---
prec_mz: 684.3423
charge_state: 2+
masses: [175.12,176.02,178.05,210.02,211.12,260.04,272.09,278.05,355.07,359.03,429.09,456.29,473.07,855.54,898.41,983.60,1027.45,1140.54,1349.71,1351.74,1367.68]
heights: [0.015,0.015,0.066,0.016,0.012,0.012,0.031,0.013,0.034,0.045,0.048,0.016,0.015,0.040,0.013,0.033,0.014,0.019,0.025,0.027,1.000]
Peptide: ARLECEINTYR
Posterior probability: 0.90
Modifications: none
Monoisotopic mass: 1366.6663 Da
Error: +2.7 ppm
Share of listed intensity explained: 71%
Cleavages seen: 4 of 10
Matched peaks:
175.12,y1
898.41,y7
1027.45,y8
1140.54,y9
211.12,b2-NH3
1367.68,prec

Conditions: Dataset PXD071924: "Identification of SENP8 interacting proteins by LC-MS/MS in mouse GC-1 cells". Organism(s): Mus musculus. Sample conditions: strain: GC-1 spermatogonial cell line; material: cell lysate; extract: anti-Flag immunoprecipitation, in-gel digest. Cleavage enzyme: trypsin. Measured on Orbitrap Fusion Lumos. The peak lists were processed by MaxQuant, which moves fragments of known charge to their 1+ m/z.